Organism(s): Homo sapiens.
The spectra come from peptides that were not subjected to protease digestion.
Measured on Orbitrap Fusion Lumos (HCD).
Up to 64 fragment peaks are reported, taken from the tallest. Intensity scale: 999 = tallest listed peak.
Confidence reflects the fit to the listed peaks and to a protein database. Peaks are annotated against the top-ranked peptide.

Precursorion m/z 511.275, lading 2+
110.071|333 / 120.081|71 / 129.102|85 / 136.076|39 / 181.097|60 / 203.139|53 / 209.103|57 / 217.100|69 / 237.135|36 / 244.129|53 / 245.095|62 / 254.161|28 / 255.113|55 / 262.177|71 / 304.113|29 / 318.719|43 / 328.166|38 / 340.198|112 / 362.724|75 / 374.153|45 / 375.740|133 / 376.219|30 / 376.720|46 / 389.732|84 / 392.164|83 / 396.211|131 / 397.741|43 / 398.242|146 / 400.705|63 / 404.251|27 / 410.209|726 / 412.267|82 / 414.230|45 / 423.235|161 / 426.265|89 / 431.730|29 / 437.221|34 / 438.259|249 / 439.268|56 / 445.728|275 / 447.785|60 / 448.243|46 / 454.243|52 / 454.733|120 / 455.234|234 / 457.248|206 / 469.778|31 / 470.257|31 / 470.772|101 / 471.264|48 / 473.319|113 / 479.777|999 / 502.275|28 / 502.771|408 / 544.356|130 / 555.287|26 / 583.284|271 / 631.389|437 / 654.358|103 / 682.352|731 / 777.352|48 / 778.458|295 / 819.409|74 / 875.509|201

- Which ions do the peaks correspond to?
  682.352 b6; 410.209 b7 2+; 110.071 imm(H); 445.728 b8 2+; 583.284 b5; 340.198 y3; 654.358 a6; 819.409 b7; 439.268 y4; 203.139 y2; 454.243 b4; 502.275 precursor-H2O 2+; 555.287 a5

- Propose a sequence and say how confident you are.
  RAPEEVHAL
Conf.: firm, 99%
Other possibilities: none close
Looks chimeric with: M(ox)PFSAGKRI (2+, m/z 511.78): 245.095 b2; 392.164 b3; 473.319 y4; 544.356 y5; 631.389 y6; 778.458 y7; 875.509 y8